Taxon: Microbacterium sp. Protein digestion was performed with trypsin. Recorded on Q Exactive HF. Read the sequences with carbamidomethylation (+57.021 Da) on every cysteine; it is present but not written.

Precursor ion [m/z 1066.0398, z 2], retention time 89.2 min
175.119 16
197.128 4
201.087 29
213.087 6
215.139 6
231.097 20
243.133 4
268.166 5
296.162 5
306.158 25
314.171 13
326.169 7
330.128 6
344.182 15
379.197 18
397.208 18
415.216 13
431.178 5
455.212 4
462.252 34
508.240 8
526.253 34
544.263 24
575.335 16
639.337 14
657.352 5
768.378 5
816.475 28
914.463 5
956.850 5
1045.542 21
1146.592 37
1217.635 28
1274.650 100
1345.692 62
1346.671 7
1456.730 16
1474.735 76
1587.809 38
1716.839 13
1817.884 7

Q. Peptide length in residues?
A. A total of 20 residues.

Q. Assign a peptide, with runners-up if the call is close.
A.
  EALTEIEAGATNDQLLGVMR	99%

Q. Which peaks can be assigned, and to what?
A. 175.119 y1, 197.128 int. LT-H2O, 201.087 b2, 213.087 int. TE-H2O, 215.139 int. LT, 231.097 int. TE, 243.133 int. EI, 296.162 b3-H2O, 306.158 y2, 314.171 b3, 326.169 int. LTE-H2O, 344.182 int. LTE, 397.208 b4-H2O, 415.216 b4, 462.252 y4, 526.253 b5-H2O, 544.263 b5, 575.335 y5, 639.337 b6-H2O, 657.352 b6, 768.378 b7-H2O, 816.475 y7, 914.463 b9, 1045.542 y9, 1146.592 y10, 1217.635 y11, 1274.650 y12, 1345.692 y13, 1456.730 y14-H2O, 1474.735 y14, 1587.809 y15, 1716.839 y16, 1817.884 y17

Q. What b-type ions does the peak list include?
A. b2, b3, b4, b5, b6 and b9.

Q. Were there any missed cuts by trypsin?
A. Count: 0.